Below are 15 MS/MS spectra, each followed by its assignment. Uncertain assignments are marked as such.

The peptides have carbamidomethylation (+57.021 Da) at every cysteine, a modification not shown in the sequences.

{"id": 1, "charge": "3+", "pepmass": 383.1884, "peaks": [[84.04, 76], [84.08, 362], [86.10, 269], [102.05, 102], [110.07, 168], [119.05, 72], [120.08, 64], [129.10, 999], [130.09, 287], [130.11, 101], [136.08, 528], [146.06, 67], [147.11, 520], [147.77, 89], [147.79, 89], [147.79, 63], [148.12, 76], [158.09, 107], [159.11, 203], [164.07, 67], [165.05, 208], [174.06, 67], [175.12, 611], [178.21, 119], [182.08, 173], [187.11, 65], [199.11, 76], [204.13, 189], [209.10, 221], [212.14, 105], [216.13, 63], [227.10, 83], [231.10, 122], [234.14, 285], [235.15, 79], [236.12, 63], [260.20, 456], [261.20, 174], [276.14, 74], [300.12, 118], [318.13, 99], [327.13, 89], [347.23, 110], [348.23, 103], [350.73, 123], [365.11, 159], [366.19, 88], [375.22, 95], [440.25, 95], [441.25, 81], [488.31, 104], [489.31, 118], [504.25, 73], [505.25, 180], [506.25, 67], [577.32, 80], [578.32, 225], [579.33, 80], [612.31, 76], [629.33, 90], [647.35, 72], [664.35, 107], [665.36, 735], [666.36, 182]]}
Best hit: KDYNSS[+79.9663]ILK
Confidence in the match: tentative, 50%
Close rivals: KDYNS[+79.9663]SILK (tentative, 45%); KDY[+79.9663]NSSILK (doubtful, 5%)
Annotation, taking the likeliest candidate:
147.11,y1
260.20,y2
187.11,y3++
204.13,b3++
129.10,y1-H2O
227.10,b2-NH3
504.25,b4-NH3
216.13,a2
350.73,precursor-H3PO4+++
86.10,L/I immonium
136.08,Y immonium

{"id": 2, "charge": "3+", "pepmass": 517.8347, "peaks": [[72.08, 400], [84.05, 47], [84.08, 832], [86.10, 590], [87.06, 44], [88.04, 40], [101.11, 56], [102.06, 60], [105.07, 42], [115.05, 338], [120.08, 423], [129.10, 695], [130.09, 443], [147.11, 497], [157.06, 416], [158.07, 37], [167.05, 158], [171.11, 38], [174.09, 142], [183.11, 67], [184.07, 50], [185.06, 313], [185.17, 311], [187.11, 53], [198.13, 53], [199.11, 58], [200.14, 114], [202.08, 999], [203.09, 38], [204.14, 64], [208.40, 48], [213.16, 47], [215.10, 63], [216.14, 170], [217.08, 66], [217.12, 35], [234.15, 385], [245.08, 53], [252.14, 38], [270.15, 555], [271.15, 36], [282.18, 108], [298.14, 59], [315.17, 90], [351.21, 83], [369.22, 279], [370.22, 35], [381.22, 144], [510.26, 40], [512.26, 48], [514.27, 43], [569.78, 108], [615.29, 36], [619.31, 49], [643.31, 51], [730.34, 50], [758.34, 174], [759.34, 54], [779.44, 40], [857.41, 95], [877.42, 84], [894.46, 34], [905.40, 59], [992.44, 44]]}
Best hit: no peptide assigned

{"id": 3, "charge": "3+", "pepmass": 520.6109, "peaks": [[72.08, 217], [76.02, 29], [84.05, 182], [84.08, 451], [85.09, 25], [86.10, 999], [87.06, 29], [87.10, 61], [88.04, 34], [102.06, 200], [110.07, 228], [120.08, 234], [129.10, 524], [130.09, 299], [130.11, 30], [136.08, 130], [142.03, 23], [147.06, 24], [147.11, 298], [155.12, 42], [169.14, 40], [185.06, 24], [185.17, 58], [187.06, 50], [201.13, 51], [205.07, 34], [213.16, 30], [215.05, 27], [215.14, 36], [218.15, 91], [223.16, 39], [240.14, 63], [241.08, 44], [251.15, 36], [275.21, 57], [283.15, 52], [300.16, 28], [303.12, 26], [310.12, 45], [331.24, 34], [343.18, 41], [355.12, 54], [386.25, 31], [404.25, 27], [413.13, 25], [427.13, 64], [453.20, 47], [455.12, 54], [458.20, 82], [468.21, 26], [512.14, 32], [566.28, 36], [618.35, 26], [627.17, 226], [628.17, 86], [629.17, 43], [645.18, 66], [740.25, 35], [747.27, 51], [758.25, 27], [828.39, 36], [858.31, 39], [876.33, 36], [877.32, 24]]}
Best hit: KKVTLY[+79.9663]TPMISAK
Confidence in the match: fairly confident, 90%
Annotation:
147.11,y1
218.15,y2
110.07,y2++
747.27,y7
458.20,b7++
129.10,y1-H2O or b2++
72.08,V immonium
86.10,L/I immonium

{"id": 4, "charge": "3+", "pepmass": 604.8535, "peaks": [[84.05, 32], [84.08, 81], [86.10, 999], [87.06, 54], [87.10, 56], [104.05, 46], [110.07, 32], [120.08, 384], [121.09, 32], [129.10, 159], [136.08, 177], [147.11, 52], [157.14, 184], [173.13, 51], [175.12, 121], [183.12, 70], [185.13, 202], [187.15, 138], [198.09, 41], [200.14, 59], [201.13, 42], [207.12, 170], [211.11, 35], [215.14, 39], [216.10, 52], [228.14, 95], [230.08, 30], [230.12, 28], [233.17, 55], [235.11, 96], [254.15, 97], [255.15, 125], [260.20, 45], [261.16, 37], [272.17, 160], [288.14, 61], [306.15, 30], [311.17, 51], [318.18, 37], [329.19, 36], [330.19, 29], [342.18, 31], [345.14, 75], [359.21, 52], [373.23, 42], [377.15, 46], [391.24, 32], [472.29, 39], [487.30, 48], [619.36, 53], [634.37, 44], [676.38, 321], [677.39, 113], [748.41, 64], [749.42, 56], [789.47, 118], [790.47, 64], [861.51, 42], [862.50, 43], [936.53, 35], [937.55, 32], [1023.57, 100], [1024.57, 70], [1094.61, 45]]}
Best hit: unassigned

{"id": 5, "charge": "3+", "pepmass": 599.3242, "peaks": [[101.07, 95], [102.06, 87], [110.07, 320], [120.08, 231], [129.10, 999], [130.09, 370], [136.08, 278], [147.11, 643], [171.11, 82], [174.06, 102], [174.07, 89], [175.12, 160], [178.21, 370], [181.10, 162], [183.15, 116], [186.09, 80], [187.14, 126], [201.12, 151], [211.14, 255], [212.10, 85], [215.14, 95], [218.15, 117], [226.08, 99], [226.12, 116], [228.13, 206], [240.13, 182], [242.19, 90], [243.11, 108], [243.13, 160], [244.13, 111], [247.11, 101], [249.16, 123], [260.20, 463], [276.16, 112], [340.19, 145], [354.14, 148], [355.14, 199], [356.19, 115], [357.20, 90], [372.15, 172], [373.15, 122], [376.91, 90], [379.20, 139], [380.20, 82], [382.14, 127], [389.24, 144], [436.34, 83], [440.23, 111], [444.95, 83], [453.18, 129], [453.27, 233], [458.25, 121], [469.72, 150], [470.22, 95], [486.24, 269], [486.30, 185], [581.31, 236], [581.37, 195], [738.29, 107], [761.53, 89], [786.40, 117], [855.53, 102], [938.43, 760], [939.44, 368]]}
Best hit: unidentified

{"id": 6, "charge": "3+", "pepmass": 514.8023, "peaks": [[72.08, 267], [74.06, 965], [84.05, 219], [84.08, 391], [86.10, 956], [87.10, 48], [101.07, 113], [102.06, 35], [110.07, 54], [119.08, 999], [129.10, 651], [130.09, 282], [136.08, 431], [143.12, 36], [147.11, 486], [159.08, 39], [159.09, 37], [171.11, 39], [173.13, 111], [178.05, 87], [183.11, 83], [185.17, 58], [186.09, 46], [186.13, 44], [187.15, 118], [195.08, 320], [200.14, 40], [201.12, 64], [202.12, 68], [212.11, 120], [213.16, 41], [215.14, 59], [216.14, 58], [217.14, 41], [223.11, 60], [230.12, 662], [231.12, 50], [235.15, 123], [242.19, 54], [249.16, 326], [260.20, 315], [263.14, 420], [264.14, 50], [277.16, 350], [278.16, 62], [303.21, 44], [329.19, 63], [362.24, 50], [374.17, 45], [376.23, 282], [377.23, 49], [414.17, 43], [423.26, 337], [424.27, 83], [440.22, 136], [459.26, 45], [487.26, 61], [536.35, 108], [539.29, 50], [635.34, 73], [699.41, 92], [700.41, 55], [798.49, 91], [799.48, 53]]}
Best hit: unidentified

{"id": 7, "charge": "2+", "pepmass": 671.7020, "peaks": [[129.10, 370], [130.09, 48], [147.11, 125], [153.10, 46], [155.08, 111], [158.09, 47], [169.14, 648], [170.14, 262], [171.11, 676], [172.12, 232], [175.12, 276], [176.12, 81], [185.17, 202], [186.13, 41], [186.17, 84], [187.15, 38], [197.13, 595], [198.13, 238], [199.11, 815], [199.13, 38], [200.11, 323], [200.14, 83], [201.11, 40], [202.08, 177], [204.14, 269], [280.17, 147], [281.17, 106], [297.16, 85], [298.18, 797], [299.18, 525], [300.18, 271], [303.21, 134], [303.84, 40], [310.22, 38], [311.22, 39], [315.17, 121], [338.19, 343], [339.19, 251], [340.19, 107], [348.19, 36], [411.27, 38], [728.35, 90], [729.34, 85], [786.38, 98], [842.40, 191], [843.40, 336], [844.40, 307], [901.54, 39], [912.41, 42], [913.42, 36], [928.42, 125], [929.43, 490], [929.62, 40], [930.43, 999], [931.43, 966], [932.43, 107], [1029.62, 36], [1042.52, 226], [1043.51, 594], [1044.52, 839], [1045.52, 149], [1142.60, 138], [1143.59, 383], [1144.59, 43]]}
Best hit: [+42.0106]-RNY[+79.9663]GS[+79.9663]Y[+79.9663]DGK at M+1
Confidence in the match: fairly confident, 85%
Close rivals: [+42.0106]-RN[+0.9840]Y[+79.9663]GS[+79.9663]Y[+79.9663]DGK (doubtful, 15%)
Annotation, taking the likeliest candidate:
147.11,y1
204.14,y2
786.38,y6
1143.59,y8
199.11,b1
129.10,y1-H2O
171.11,a1
1144.59,y8 iso1

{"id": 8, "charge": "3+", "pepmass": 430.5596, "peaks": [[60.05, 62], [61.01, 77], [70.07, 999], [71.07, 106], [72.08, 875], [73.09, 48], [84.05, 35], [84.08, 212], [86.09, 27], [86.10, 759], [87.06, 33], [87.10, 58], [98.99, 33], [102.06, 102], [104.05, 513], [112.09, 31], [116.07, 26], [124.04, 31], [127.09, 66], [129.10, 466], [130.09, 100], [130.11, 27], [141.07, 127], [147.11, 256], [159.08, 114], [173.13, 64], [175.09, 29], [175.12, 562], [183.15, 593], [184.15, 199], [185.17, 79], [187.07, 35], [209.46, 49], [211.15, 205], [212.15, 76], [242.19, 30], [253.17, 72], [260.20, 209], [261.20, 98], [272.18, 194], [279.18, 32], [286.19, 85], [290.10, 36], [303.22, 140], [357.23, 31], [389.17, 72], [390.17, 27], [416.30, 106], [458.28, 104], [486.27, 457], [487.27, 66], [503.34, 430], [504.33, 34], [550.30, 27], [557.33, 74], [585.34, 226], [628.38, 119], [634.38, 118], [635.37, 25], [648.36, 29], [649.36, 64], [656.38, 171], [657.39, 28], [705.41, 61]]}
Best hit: unknown

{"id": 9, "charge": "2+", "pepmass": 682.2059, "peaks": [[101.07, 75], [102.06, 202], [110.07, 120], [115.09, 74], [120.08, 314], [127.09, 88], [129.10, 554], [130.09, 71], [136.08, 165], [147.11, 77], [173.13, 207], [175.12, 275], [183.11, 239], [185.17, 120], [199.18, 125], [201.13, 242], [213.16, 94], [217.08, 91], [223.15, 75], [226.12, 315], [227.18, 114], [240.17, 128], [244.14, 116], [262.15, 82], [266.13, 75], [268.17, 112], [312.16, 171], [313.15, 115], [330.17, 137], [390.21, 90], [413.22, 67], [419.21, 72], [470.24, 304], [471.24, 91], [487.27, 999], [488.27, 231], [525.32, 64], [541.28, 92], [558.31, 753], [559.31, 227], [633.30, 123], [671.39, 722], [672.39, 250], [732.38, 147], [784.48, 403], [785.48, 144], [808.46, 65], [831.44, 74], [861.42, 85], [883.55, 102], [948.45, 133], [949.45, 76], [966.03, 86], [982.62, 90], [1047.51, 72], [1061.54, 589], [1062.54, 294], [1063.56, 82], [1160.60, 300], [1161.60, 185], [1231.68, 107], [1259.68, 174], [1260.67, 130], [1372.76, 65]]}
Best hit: KDS[+79.9663]S[+79.9663]NSS[+79.9663]N[+0.9840]VGK
Confidence in the match: tentative, 55%
Close rivals: KDS[+79.9663]S[+79.9663]NSS[+79.9663]NVGK at M+1 (doubtful, 15%); KDS[+79.9663]S[+79.9663]N[+0.9840]SS[+79.9663]NVGK (doubtful, 10%); KDS[+79.9663]S[+79.9663]N[+0.9840]S[+79.9663]SNVGK (doubtful, 10%)
Annotation, taking the likeliest candidate:
147.11,y1
1061.54,b8
1160.60,b9
487.27,y5-H3PO4
488.27,y5-H3PO4 iso1
1161.60,b9 iso1

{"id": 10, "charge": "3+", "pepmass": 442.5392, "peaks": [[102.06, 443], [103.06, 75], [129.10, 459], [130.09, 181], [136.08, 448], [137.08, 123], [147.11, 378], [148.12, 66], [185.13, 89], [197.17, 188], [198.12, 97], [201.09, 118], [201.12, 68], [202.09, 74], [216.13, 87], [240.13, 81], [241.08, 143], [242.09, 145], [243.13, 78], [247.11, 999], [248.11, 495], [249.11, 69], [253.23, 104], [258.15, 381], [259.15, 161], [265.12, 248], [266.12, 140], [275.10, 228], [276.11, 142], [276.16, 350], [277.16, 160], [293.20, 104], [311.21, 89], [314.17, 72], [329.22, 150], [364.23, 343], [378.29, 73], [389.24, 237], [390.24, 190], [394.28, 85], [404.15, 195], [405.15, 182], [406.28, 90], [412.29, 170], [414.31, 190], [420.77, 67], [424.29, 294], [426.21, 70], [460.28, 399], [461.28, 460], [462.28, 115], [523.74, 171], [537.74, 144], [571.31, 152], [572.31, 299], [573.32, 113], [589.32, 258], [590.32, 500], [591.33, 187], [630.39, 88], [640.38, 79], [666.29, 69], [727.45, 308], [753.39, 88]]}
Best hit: T[+79.9663]FIS[+79.9663]QLSKNK
Confidence in the match: doubtful, 35%
Close rivals: TFIS[+79.9663]QLS[+79.9663]KNK (doubtful, 35%); T[+79.9663]FISQLS[+79.9663]KNK (doubtful, 25%)
Annotation, taking the likeliest candidate:
147.11,y1
389.24,y3
589.32,y5
329.22,b2
590.32,b9++
129.10,y1-H2O
460.28,b7-H2O++

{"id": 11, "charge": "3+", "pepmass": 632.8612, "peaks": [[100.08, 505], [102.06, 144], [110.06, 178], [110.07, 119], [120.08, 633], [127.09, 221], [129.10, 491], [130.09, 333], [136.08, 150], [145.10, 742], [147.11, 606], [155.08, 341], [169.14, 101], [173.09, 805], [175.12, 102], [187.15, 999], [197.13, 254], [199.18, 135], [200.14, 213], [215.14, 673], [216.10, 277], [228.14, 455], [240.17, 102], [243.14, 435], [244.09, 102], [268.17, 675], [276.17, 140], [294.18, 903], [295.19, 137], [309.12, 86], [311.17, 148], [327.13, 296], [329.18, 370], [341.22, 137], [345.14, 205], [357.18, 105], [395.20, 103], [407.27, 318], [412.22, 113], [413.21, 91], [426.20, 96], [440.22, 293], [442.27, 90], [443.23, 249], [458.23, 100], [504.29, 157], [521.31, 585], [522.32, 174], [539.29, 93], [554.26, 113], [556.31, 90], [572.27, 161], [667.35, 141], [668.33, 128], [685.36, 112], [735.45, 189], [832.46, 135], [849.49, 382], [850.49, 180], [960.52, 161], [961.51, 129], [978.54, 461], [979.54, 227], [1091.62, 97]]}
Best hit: unknown

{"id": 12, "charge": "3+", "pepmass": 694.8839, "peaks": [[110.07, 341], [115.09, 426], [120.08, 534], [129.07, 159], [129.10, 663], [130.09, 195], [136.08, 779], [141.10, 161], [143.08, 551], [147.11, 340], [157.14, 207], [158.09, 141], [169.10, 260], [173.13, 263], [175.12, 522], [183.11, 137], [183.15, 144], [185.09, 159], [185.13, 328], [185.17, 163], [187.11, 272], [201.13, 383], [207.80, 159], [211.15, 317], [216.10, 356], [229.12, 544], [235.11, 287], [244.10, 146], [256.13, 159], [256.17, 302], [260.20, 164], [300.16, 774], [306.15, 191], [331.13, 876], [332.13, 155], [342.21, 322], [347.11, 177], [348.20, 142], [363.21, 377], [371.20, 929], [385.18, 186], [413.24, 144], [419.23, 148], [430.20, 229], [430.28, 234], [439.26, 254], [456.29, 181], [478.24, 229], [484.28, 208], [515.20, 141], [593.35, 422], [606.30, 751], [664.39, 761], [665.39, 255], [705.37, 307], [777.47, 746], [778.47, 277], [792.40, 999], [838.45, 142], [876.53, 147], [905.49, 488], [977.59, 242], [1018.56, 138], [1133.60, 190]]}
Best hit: not identified

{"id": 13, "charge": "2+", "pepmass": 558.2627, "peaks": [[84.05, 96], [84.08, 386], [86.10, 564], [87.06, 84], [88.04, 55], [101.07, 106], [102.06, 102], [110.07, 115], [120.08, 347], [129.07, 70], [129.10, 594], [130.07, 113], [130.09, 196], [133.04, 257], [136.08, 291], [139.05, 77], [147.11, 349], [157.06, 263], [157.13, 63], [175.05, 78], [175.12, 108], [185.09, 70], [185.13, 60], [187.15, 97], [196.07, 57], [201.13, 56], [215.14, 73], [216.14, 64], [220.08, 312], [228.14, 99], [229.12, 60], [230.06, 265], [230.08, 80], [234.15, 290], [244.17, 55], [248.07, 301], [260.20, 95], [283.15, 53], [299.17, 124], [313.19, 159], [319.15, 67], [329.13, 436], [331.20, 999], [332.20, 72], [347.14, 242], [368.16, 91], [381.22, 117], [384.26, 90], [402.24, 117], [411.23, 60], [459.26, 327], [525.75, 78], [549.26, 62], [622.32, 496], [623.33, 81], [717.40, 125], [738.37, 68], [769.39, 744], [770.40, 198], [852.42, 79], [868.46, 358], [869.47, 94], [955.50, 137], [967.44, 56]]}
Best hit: unidentified

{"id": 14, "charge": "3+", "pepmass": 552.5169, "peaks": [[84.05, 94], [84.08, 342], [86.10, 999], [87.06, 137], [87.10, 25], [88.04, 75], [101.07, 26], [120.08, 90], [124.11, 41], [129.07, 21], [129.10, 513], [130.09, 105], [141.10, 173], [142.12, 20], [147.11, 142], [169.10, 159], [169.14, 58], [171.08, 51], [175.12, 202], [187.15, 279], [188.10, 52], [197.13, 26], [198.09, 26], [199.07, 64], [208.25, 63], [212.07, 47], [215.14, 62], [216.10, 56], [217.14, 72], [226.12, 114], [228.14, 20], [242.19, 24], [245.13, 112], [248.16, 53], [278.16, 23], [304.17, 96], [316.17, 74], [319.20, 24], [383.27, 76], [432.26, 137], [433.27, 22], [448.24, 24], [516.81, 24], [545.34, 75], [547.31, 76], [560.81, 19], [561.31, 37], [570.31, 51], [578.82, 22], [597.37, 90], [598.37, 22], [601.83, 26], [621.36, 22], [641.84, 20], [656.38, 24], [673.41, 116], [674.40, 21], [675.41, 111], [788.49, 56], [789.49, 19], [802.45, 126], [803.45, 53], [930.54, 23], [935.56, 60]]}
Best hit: unidentified

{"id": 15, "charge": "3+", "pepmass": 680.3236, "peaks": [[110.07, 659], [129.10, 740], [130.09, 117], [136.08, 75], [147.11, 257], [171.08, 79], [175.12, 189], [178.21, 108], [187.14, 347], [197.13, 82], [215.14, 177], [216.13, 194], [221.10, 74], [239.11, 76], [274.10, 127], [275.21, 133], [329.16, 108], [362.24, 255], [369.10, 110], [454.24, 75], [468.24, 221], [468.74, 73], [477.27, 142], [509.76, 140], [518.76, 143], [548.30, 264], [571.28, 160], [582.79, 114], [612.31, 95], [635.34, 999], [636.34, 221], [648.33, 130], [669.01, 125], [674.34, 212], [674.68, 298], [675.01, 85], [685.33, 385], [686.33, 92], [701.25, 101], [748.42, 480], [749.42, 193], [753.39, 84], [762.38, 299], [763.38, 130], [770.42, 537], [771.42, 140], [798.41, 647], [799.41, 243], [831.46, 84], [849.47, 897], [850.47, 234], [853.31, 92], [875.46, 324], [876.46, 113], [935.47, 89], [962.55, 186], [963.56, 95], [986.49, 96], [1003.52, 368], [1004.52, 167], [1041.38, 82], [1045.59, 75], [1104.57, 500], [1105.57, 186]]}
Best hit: no reliable match

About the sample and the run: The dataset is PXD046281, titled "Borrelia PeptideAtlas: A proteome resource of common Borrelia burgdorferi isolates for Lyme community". Taxonomy: Borreliella burgdorferi. Low-resolution MS/MS; allow 0.5 m/z on fragment masses.